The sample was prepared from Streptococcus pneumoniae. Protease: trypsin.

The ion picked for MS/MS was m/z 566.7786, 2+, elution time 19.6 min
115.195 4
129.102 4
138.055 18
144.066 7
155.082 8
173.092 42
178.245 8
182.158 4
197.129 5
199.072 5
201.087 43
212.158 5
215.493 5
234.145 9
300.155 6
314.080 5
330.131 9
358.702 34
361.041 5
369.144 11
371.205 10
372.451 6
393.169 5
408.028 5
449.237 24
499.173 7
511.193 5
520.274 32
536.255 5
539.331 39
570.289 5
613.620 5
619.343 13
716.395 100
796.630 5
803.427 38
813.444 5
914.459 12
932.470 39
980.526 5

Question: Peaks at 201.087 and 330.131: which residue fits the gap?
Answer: Difference 129.044, in line with glutamate (E) (residue mass 129.043).

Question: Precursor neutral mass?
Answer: 1131.543 Da. Working: subtract the proton mass 1.00728 from the m/z, then multiply by 2.

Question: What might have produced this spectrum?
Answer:
* AEESPVASQSK: 99%

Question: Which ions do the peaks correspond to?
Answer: 234.145 -> y2+, 449.237 -> y4+, 520.274 -> y5+, 619.343 -> y6+, 716.395 -> y7+, 358.702 -> y7++, 803.427 -> y8+, 932.470 -> y9+, 201.087 -> b2+, 330.131 -> b3+, 129.102 -> y1-H2O+, 914.459 -> y9-H2O+, 173.092 -> a2+, 197.129 -> internal PV, 570.289 -> internal PVASQS

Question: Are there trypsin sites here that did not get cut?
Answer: None present.

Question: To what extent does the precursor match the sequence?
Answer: Compared with the calculated m/z (566.7777), the error amounts to +1.6 ppm.